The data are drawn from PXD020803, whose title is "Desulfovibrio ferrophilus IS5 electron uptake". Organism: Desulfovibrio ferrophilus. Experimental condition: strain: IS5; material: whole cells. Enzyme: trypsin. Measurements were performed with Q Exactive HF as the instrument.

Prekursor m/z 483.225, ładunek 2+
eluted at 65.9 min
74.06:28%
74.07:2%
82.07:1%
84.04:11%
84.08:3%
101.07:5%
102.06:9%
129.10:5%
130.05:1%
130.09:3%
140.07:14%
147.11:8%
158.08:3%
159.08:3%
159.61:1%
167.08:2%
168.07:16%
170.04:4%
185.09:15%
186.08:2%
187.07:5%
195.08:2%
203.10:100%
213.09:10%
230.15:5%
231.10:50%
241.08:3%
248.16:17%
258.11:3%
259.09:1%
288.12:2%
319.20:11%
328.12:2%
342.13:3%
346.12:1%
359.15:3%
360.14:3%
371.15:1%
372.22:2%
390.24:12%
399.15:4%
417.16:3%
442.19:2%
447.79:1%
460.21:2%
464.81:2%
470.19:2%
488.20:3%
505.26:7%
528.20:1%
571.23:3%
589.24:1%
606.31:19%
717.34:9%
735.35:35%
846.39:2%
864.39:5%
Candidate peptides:
  TEETDAATK [99%]
Modifications: none | Formula: C38H64N10O19 | Calculated monoisotopic mass: 964.4349 Da | Intensity explained: 80% | Bonds covered: 8 of 8 | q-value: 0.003 | Termini: one end was not made by the enzyme
Peak labels: {"203.10": "a2", "231.10": "b2", "735.35": "y7", "74.06": "a1", "606.31": "y6", "248.16": "y2", "390.24": "y4", "319.20": "y3", "84.04": "imm. E-H2O", "213.09": "b2-H2O", "102.06": "imm. E", "717.34": "y7-H2O", "147.11": "y1", "505.26": "y5", "230.15": "y2-H2O", "129.10": "y1-H2O", "187.07": "int DA", "864.39": "y8", "241.08": "int EE-H2O", "159.08": "int DA-CO", "360.14": "b3", "130.09": "y1-NH3", "417.16": "int ETDA", "359.15": "int TDAA", "84.08": "imm. K-NH3", "258.11": "int DAA", "342.13": "b3-H2O", "328.12": "int ETD-H2O", "288.12": "int TDA", "372.22": "y4-H2O", "846.39": "y8-H2O", "346.12": "int ETD", "259.09": "int EE"}